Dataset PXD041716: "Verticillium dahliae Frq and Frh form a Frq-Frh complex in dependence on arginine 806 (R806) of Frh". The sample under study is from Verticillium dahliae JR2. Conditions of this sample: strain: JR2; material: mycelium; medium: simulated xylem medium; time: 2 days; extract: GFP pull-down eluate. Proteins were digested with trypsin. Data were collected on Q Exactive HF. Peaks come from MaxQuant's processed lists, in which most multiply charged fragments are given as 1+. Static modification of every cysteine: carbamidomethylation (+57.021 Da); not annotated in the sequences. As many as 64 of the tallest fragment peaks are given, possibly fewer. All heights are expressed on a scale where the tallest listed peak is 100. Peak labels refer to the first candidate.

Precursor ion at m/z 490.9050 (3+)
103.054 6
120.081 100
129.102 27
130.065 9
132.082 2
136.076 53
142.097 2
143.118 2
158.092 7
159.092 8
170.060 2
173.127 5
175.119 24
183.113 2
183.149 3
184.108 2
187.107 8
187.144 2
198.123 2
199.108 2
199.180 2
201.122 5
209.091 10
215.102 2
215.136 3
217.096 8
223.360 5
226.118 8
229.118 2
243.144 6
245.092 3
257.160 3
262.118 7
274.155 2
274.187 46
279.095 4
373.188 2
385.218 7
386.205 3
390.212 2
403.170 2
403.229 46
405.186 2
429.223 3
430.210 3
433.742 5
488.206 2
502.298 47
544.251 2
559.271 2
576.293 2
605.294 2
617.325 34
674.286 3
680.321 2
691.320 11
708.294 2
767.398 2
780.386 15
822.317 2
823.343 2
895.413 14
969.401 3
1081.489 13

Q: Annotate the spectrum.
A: 175.119 = y1 +R, 274.187 = y2 +V, 403.229 = y3 +E, 502.298 = y4 +V, 617.325 = y5 +D, 780.386 = y6 +Y, 895.413 = y7 +D, 1081.489 = y8 +W, 605.294 = y9++ +K, 262.118 = b2 +FN, 390.212 = b3 +K, 576.293 = b4 +W, 691.320 = b5 +D, 969.401 = b7 +YD, 158.092 = y1-NH3, 257.160 = y2-NH3, 385.218 = y3-H2O, 386.205 = y3-NH3, 245.092 = b2-NH3, 373.188 = b3-NH3, 559.271 = b4-NH3, 674.286 = b5-NH3, 187.107 = internal-DV-CO, 201.122 = internal-VE-CO, 215.102 = internal-DV, 229.118 = internal-VE, 243.144 = internal-NK, 279.095 = internal-DY, 429.223 = internal-NKW, 430.210 = internal-KWD, 544.251 = internal-NKWD, 120.081 = immonium F, 136.076 = immonium Y, 159.092 = immonium W

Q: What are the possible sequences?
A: FNKWDYDVEVR
Confidence in the match: 99%